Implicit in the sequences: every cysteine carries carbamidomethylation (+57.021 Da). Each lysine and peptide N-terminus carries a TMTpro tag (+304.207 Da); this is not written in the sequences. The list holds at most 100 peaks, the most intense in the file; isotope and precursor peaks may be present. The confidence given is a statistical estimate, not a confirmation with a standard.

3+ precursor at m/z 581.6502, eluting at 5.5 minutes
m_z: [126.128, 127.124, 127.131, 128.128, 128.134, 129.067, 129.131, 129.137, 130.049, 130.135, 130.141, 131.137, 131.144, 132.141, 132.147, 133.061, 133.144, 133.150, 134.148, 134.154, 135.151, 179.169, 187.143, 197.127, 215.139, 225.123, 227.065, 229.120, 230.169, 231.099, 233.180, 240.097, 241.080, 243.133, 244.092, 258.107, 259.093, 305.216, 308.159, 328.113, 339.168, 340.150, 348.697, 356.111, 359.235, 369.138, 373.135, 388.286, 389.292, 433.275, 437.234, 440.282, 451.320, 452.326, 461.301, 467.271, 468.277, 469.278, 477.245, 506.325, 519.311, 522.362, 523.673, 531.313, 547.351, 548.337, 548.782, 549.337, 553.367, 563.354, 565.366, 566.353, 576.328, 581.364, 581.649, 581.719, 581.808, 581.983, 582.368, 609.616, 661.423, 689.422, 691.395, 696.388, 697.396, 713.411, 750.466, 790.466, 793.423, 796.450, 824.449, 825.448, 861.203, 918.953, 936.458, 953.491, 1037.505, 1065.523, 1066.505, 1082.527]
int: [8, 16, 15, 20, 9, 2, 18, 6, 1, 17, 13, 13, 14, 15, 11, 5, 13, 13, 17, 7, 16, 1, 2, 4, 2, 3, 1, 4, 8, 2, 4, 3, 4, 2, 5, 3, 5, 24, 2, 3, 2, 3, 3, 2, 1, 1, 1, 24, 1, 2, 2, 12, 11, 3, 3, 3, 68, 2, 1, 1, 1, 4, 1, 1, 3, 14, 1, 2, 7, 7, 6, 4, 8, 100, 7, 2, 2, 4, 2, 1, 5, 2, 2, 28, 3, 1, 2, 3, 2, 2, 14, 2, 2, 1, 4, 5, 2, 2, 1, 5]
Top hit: YIDQEELN(-17.03)K
ID confidence: 75%
Competing matches: none close
Peak assignments: [(126.128, "tag reporter"), (127.124, "tag reporter"), (127.131, "tag reporter"), (128.128, "tag reporter"), (128.134, "tag reporter"), (129.131, "tag reporter"), (129.137, "tag reporter"), (130.135, "tag reporter"), (130.141, "tag reporter"), (131.137, "tag reporter"), (131.144, "tag reporter"), (132.141, "tag reporter"), (132.147, "tag reporter"), (133.144, "tag reporter"), (133.150, "tag reporter"), (134.148, "tag reporter"), (134.154, "tag reporter"), (135.151, "tag reporter"), (215.139, "int(EL-CO)"), (225.123, "int(EL-H2O)"), (229.120, "int(ID)"), (231.099, "int(EE-CO)"), (240.097, "int(QE-H2O)"), (241.080, "int(EE-H2O)"), (243.133, "int(EL)"), (244.092, "int(DQ)"), (258.107, "int(QE)"), (259.093, "int(EE)"), (305.216, "tag ion"), (340.150, "int(ELN(-17.03))"), (373.135, "int(DQE)"), (440.282, "a1"), (451.320, "y1"), (452.326, "y1 M+1"), (468.277, "b1"), (469.278, "b1 M+1"), (531.313, "y2-NH3"), (548.337, "y2"), (549.337, "y2 M+1"), (553.367, "a2"), (563.354, "b2-H2O"), (581.649, "prec^3"), (581.983, "prec^3 M+1"), (661.423, "y3"), (696.388, "b3"), (697.396, "b3 M+1"), (790.466, "y4"), (796.450, "a4"), (824.449, "b4"), (825.448, "b4 M+1"), (936.458, "b5-NH3"), (953.491, "b5"), (1065.523, "b6-NH3"), (1082.527, "b6")]

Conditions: Sample source (organism): Homo sapiens. Conditions of this sample: run type: fraction series; material: spinal cord tissue; extract: high-pH reversed-phase peptide fraction; fraction: 60. Digest: trypsin. Instrument and fragmentation method: Orbitrap Astral, HCD.